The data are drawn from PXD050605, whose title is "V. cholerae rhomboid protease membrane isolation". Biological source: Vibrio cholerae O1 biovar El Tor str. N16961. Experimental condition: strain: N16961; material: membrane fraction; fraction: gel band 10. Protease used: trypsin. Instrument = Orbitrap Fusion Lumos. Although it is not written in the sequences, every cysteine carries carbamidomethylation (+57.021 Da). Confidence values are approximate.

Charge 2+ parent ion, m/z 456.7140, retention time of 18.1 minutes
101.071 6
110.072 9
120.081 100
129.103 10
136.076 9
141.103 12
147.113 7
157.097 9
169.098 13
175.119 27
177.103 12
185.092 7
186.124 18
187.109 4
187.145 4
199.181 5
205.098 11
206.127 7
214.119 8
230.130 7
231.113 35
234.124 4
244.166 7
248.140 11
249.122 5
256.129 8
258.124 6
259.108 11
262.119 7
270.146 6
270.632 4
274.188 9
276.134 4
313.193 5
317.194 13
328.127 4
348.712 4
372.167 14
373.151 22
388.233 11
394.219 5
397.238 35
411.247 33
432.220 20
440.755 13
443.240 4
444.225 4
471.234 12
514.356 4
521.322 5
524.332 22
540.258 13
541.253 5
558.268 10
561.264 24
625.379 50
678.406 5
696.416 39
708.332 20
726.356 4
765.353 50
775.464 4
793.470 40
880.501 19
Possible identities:
1) FGFEDAAR [very strong, 99%]
Molecular formula: C41H57N11O13
Backbone bonds with an ion: 6 of 7
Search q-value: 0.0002
Protein: Acetyltransferase, putative (VC_0655, Q9KU68)
Location: 136-143
Protein's organism: Vibrio cholerae
Order taken from the database: none
Identified fragments: 120.081 is immonium F | 175.119 is y1 | 177.103 is a2 | 205.098 is b2 | 317.194 is y3 | 432.220 is y4 | 561.264 is y5 | 708.332 is y6 | 765.353 is y7
Likely interfering peptide: QFNVSPATIHVR/3 at m/z 456.92, with 274.188 is y2 | 276.134 is b2 | 411.247 is y3 | 524.332 is y4 | 625.379 is y5 | 696.416 is y6 | 793.470 is y7 | 880.501 is y8